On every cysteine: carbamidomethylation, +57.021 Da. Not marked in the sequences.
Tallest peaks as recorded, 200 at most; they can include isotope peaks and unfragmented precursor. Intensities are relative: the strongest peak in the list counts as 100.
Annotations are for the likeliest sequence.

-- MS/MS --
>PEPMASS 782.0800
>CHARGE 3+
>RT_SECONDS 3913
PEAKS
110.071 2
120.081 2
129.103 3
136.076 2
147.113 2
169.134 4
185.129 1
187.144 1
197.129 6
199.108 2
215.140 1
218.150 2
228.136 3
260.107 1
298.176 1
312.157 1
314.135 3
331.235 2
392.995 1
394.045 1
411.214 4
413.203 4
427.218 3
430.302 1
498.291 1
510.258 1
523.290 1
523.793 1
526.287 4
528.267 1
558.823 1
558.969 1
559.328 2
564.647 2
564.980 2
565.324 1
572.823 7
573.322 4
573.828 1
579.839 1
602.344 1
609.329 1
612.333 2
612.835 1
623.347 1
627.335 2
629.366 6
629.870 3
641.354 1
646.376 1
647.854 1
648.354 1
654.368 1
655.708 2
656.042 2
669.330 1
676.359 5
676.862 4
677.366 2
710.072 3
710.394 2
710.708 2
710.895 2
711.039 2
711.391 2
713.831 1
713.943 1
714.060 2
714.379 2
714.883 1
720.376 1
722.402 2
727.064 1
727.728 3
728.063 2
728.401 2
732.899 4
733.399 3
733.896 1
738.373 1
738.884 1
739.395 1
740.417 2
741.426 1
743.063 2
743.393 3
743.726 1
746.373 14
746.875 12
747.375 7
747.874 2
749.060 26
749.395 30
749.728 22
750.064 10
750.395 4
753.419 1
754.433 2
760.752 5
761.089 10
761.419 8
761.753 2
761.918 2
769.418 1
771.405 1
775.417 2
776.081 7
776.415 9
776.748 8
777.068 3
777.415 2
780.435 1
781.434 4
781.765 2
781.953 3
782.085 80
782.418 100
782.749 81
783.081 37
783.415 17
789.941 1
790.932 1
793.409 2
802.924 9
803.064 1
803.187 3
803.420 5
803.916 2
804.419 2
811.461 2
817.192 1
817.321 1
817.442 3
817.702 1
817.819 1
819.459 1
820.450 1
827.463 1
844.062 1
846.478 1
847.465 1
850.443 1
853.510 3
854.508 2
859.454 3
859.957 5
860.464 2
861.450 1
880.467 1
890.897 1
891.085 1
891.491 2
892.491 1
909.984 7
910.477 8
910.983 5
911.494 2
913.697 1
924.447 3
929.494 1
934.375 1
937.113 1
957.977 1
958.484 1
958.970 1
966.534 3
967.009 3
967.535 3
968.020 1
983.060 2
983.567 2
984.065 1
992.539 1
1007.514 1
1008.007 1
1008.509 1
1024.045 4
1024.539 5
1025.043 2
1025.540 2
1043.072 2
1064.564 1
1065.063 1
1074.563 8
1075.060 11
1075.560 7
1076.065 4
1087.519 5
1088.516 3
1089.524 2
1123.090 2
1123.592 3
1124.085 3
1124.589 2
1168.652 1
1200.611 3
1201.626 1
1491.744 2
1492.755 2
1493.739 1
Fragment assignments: [(147.113, "y_1 +K"), (218.150, "y_2 +A"), (331.235, "y_3 +L"), (430.302, "y_4 +V"), (646.376, "y_6 +SE"), (793.409, "y_7 +M[+15.9949]"), (924.447, "y_8 +M"), (1087.519, "y_9 +Y"), (1200.611, "y_10 +L"), (669.330, "y_11(2+) +H"), (1491.744, "y_13 +PG"), (746.373, "y_13(2+)"), (802.924, "y_14(2+) +L"), (859.454, "y_15(2+) +L"), (909.984, "y_16(2+) +T"), (966.534, "y_17(2+) +L"), (1024.045, "y_18(2+) +D"), (1074.563, "y_19(2+) +T"), (1123.090, "y_20(2+) +P"), (749.060, "y_20(3+)"), (197.129, "b_2 +VP"), (298.176, "b_3 +T"), (413.203, "b_4 +D"), (526.287, "b_5 +L"), (627.335, "b_6 +T"), (740.417, "b_7 +L"), (853.510, "b_8 +L"), (572.823, "b_11(2+) +PGH"), (629.366, "b_12(2+) +L"), (957.977, "b_17(2+)"), (1007.514, "b_18(2+) +V"), (129.103, "y_1-H2O"), (775.417, "y_7-H2O"), (714.379, "y_13-CH4SO(2+)"), (827.463, "y_15-CH4SO(2+)"), (850.443, "y_15-H2O(2+)"), (609.329, "b_6-H2O"), (722.402, "b_7-H2O"), (169.134, "a_2"), (498.291, "a_5"), (760.752, "precursor-CH4SO(3+)"), (776.081, "precursor-H2O(3+)"), (782.085, "precursor(3+)"), (185.129, "int LA"), (187.144, "int LT-CO"), (199.108, "int PT"), (215.140, "int LT"), (314.135, "int PTD"), (427.218, "int PTDL"), (528.267, "int PTDLT"), (641.354, "int PTDLTL"), (110.071, "imm. H"), (136.076, "imm. Y"), (573.322, "b_11(2+) isotope"), (573.828, "b_11(2+) 2nd isotope"), (629.870, "b_12(2+) isotope"), (714.883, "y_13-CH4SO(2+) isotope"), (741.426, "b_7 isotope"), (746.875, "y_13(2+) isotope"), (747.375, "y_13(2+) 2nd isotope"), (747.874, "y_13(2+) 3rd isotope"), (749.395, "y_20(3+) isotope"), (749.728, "y_20(3+) 2nd isotope"), (750.064, "y_20(3+) 3rd isotope"), (761.089, "precursor-CH4SO(3+) isotope"), (761.419, "precursor-CH4SO(3+) 2nd isotope"), (761.753, "precursor-CH4SO(3+) 3rd isotope"), (776.415, "precursor-H2O(3+) isotope"), (776.748, "precursor-H2O(3+) 2nd isotope"), (782.418, "precursor(3+) isotope"), (782.749, "precursor(3+) 2nd isotope"), (783.081, "precursor(3+) 3rd isotope"), (803.420, "y_14(2+) isotope"), (803.916, "y_14(2+) 2nd isotope"), (804.419, "y_14(2+) 3rd isotope"), (854.508, "b_8 isotope"), (859.957, "y_15(2+) isotope"), (860.464, "y_15(2+) 2nd isotope"), (958.484, "b_17(2+) isotope"), (1008.007, "b_18(2+) isotope"), (1008.509, "b_18(2+) 2nd isotope"), (1024.539, "y_18(2+) isotope"), (1025.043, "y_18(2+) 2nd isotope"), (1025.540, "y_18(2+) 3rd isotope"), (1075.060, "y_19(2+) isotope"), (1075.560, "y_19(2+) 2nd isotope"), (1076.065, "y_19(2+) 3rd isotope"), (1088.516, "y_9 isotope"), (1089.524, "y_9 2nd isotope"), (1123.592, "y_20(2+) isotope"), (1124.085, "y_20(2+) 2nd isotope"), (1124.589, "y_20(2+) 3rd isotope"), (1492.755, "y_13 isotope")]
Peptide candidates:
1) VPTDLTLLPGHLYMM[+15.9949]SEVLAK [highly likely]
Calculated mass: 2343.2218 Da | Backbone bonds with an ion: 18 of 20 | From protein: Signal-transducing adaptor protein 2 (STAP2, Q9UGK3) | Precursor neutral mass: 2343.218 Da | Residues whose order the peaks leave open: P9-G10, S16-E17

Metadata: The analysed material came from Homo sapiens. The digestion used trypsin. The fragments were produced by HCD.